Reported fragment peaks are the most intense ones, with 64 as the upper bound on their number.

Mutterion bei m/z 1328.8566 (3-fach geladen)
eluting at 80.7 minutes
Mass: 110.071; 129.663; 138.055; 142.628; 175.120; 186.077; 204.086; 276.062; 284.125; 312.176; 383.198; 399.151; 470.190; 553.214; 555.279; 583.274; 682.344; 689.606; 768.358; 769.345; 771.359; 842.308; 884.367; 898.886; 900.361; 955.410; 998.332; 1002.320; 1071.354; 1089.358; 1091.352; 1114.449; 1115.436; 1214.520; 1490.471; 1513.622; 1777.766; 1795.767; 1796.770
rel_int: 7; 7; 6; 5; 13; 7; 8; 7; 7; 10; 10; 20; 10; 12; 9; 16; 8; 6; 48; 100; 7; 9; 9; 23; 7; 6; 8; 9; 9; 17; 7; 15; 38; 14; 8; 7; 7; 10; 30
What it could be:
1. GDGWHC[+57.0215]EC[+57.0215]SPGSC[+57.0215]GPGLDC[+57.0215]VPEGDALVC[+57.0215]ADPC[+57.0215]Q[+0.9840]AHR (likely)
Fragment annotation: 110.071 (immonium H), 175.120 (y1), 284.125 (int PEG), 312.176 (y2), 399.151 (int PEGD), 470.190 (int PEGDA), 553.214 (b5), 583.274 (int PEGDAL), 769.345 (y6), 884.367 (y7), 898.886 (y16²⁺), 955.410 (y8), 1002.320 (b8), 1071.354 (b9-H2O), 1089.358 (b9), 1115.436 (y9), 1214.520 (y10), 1490.471 (b13), 1796.770 (y16)

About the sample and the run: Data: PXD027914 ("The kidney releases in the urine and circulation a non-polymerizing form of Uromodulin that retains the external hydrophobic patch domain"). Sample species: Homo sapiens. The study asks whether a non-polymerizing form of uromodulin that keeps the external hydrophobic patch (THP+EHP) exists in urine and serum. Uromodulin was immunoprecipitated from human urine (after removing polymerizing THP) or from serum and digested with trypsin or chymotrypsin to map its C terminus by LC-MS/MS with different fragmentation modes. Experimental condition: material: urine; method: Orbitrap Exploris 480, FAIMS 3 compensation voltages, 180 min gradient. Peptides were produced with trypsin as the protease. Precursors were fragmented using HCD.